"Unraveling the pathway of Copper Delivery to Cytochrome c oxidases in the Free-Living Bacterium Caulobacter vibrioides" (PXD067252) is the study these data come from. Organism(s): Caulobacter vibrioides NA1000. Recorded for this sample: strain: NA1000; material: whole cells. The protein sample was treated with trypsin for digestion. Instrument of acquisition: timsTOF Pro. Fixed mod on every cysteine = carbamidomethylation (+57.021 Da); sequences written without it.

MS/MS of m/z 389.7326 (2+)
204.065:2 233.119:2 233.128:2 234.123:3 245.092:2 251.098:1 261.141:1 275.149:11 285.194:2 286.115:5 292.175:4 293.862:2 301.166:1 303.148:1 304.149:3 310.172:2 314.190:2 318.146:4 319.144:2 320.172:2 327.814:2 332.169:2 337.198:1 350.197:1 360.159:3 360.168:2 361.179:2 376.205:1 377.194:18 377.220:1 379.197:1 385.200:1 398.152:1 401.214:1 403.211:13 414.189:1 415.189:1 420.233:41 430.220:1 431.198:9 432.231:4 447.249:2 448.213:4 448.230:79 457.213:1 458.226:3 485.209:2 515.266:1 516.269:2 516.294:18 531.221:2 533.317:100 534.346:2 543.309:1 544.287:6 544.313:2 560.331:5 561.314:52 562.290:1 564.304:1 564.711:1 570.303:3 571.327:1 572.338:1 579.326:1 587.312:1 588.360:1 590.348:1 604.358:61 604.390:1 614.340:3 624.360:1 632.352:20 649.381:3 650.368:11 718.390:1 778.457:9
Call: RYGALAK 90%
Theoretical neutral mass: 777.4497 Da; Explained intensity: 71%; Protein match: NADH-quinone oxidoreductase chain L (nuoL, A0A0H3C8S0); Taxon: Caulobacter vibrioides; Observed mass: 777.451 Da; Residues the ladder does not order: R1-Y2
Peak assignments: {"a2+": 292.175, "b2-NH3+": 303.148, "b2+": 320.172, "b3-NH3+": 360.168, "b3+": 377.194, "a4+": 420.233, "b4-H2O+": 430.220, "b4+": 448.230, "a5+": 533.317, "b5-H2O+": 543.309, "b5-NH3+": 544.287, "b5+": 561.314, "a6+": 604.358, "b6-H2O+": 614.340, "b6+": 632.352, "parent+": 778.457}